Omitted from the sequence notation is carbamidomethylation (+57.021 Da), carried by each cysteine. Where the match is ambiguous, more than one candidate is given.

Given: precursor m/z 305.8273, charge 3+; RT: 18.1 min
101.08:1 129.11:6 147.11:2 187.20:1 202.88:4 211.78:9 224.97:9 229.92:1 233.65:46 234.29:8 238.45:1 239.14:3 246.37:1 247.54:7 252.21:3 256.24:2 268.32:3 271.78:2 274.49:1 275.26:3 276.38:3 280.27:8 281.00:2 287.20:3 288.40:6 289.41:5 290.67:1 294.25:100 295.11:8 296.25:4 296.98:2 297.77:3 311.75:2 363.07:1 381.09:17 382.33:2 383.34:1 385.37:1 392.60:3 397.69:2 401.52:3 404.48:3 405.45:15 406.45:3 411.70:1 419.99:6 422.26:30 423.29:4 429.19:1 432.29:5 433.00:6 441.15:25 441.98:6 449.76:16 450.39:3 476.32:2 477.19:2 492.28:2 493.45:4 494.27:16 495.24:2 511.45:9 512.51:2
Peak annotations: y2 294.25; y3 422.26; b3 381.09; b4 494.27; y3++ 211.78; y3 13C 423.29; b2 252.21; b4 13C 495.24
Ranked matches:
  NHELQFK (high, 99%)
Mods: none
Elemental formula: C41H62N12O12
Backbone bonds with an ion: 4 of 6
Residues whose order the peaks leave open: N1-H2, F6-K7

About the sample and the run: Taxonomy: Verticillium longisporum. Sample conditions: strain: Vl43; material: culture supernatant (exoproteome); medium: simulated xylem medium; time: 4 days in test medium after 4 days pre-culture. The protease here was trypsin. Recorded with CID fragmentation (instrument: LTQ Orbitrap Velos). Fragment tolerance: 0.5 m/z.